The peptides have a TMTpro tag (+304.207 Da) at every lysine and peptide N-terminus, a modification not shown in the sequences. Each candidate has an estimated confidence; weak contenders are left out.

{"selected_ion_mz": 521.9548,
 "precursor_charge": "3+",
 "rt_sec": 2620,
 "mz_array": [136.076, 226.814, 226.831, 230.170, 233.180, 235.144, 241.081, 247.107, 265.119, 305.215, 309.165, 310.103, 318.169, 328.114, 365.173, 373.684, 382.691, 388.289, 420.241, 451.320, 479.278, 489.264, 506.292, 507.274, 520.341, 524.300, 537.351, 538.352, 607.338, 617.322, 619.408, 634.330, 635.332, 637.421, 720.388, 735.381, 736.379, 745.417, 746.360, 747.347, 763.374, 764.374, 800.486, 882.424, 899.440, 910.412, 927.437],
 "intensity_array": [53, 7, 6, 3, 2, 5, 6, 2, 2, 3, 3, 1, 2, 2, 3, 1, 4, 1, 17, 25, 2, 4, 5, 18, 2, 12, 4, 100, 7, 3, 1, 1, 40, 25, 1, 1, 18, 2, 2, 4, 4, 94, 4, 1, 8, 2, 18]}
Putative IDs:
1. DSQEYVSK, 99%
Calculated monoisotopic mass: 1562.8437 Da
Explained intensity: 84%
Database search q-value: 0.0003
Precursor neutral mass: 1562.843 Da
Matched peaks: 136.076 imm Y, 305.215 cleaved tag, 420.241 b1, 451.320 y1, 479.278 a2, 489.264 b2-H2O, 507.274 b2, 520.341 y2-H2O, 538.352 y2, 607.338 a3, 617.322 b3-H2O, 619.408 y3-H2O, 635.332 b3, 637.421 y3, 736.379 a4, 746.360 b4-H2O, 747.347 b4-NH3, 764.374 b4, 800.486 y4, 899.440 a5, 910.412 b5-NH3, 927.437 b5

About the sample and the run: The peptides result from digestion with trypsin. Measurements were performed with Orbitrap Fusion Lumos as the instrument.